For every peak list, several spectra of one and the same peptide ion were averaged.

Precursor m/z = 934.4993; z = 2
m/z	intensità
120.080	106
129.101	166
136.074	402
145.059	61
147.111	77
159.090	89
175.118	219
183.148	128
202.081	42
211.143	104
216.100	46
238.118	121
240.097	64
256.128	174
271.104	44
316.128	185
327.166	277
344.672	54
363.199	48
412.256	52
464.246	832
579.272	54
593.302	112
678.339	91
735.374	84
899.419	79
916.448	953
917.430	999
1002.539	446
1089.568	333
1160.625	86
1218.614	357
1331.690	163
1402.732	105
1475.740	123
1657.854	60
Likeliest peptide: PLPSAAIESPAVAAPAYSR
P(correct): 99%
Mods: none
Bonds covered: 9 of 18
Order not shown by the fragments: P1-L2, P3-A5, P10-V12, P15-S18
Matched peaks: 136.074 Imm-Y, 175.118 y1, 183.148 a2, 211.143 b2, 238.118 PSA-H2O internal, 256.128 PSA internal, 327.166 PSAA internal, 593.302 y5, 735.374 y7, 1002.539 y10, 1089.568 y11, 1218.614 y12, 1331.690 y13, 1402.732 y14, 1657.854 y17

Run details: The sample is from Homo sapiens. Fragmentation | HCD.